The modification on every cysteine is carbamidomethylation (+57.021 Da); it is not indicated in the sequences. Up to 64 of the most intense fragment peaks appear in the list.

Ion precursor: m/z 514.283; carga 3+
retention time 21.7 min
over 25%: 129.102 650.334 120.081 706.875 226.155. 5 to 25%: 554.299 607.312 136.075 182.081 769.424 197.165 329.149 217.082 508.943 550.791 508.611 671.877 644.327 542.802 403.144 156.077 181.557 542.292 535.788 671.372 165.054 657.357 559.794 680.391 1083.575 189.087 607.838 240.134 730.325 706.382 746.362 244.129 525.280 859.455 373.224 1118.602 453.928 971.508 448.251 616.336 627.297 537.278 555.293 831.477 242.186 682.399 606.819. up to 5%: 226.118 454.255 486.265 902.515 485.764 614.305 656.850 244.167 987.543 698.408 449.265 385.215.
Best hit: KISEADKSKPKFY [0.99]
Mods: none; Chemical formula: C71H113N17O21; Calculated mass: 1539.8297 Da; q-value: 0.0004; From protein: Leucine--tRNA ligase, mitochondrial (LARS2, Q15031); Location: 73-85; Cleavage: one end was not made by the enzyme; Order taken from the database: A5-D6
Peak labels:
| m/z | ion |
|---|---|
| 650.334 | y11++ |
| 120.081 | Imm-F |
| 706.875 | y12++ |
| 226.155 | internal-KP |
| 554.299 | y4 |
| 136.075 | Imm-Y |
| 182.081 | y1 |
| 769.424 | y6 |
| 329.149 | y2 |
| 217.082 | internal-SE |
| 508.943 | p-NH3+++ iso1 |
| 508.611 | p-NH3+++ |
| 671.877 | b12-NH3++ |
| 644.327 | b6 |
| 542.802 | b10++ |
| 403.144 | internal-SEAD |
| 542.292 | y9++ |
| 671.372 | b12-H2O++ |
| 680.391 | b12++ |
| 1083.575 | y9 |
| 189.087 | internal-SE-CO |
| 244.129 | internal-DK |
| 859.455 | b8 |
| 373.224 | internal-PKF |
| 627.297 | b6-NH3 |
| 537.278 | y4-NH3 |
| 242.186 | b2 |
| 682.399 | y5 |
| 606.819 | y10++ |
| 486.265 | b9-NH3++ iso1 |
| 485.764 | b9-NH3++ |
| 987.543 | b9 |
| 449.265 | y7++ |
| 385.215 | y6++ |

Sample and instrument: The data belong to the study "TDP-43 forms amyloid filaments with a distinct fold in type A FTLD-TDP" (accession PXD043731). This sample is of Homo sapiens origin. The study determines cryo-EM structures of assembled TDP-43 filaments from prefrontal cortex of individuals with type A FTLD-TDP. Mass spectrometry of the sarkosyl-insoluble, pronase-treated filament fraction was used to identify post-translational modifications of assembled TDP-43. The two runs are STAGE-tip fractions of chymotryptic digests; there is no control group. The enzyme used for digestion was chymotrypsin. The fragmentation method was HCD, and the measurements were made on Orbitrap Eclipse.